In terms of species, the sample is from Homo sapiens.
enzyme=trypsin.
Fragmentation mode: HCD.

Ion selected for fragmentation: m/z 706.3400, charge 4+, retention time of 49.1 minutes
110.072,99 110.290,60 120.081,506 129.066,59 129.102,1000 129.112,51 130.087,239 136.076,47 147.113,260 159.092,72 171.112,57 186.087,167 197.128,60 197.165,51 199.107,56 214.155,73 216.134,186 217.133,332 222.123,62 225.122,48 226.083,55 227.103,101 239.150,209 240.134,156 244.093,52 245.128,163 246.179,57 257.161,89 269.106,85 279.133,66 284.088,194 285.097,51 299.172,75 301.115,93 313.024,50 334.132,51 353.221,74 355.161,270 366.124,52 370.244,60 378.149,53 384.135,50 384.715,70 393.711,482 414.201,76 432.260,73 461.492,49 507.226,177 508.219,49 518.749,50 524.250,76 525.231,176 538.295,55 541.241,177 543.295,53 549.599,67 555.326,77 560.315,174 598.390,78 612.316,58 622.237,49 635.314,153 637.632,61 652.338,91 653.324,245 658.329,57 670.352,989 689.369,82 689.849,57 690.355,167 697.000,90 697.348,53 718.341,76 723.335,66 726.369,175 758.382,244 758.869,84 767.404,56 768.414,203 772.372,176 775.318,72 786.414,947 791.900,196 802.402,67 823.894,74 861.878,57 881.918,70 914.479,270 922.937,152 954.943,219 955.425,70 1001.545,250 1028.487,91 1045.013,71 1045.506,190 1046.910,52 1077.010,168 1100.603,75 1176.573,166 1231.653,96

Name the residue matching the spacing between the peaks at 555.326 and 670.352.
The match is aspartate (D): gap 115.026, residue mass 115.027.

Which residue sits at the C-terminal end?
Lysine, written K.

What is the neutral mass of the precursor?
Taking the proton mass 1.00728 off the m/z and then multiplying by 4 gives 2821.331 Da.

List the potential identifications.
1. KQLGQDPFFDMHM[Oxidation]MVSKPEQWVK (0.85)
2. KQLGQDPFFDMHMM[Oxidation]VSKPEQWVK (0.15)

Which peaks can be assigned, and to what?
H immonium at 110.072; b2-H2O^2+ at 120.081; y1-H2O at 129.102; y1-NH3 at 130.087; y1 at 147.113; W immonium at 159.092; int LG at 171.112; int GQ at 186.087; int PE-CO at 199.107; int SK at 216.134; int PF-CO at 217.133; int PE at 227.103; b2-H2O at 239.150; b2-NH3 at 240.134; int QD at 244.093; int PF at 245.128; y2 at 246.179; b2 at 257.161; int MH at 269.106; int QLG at 299.172; int GQD at 301.115; b3-NH3 at 353.221; int PEQ at 355.161; b3 at 370.244; int DMH at 384.135; y6^2+ at 393.711; int LGQD at 414.201; y3 at 432.260; int DPFF at 507.226; b5-NH3 at 538.295; int PEQW at 541.241; y4-NH3 at 543.295; y13^3+ at 549.599; b5 at 555.326; y4 at 560.315; b6-H2O at 652.338; b6-NH3 at 653.324; b6 at 670.352; y5 at 689.369; y11^2+ at 689.849; y17^3+ at 718.341; y12^2+ at 758.382; b7 at 767.404; y6-H2O at 768.414; y6 at 786.414; y13-CH4SO^2+ at 791.900; y13^2+ at 823.894; b14^2+ at 861.878; b8 at 914.479; b16^2+ at 954.943; y8 at 1001.545; y16^2+ at 1028.487; y17-CH4SO^2+ at 1045.013; y17^2+ at 1077.010; y9 at 1100.603; b10 at 1176.573; y10 at 1231.653

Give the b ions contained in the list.
b2, b3, b5, b6, b7, b8, b10, b14 and b16.

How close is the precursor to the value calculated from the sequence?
-2.9 ppm, based on a calculated m/z of 706.3420.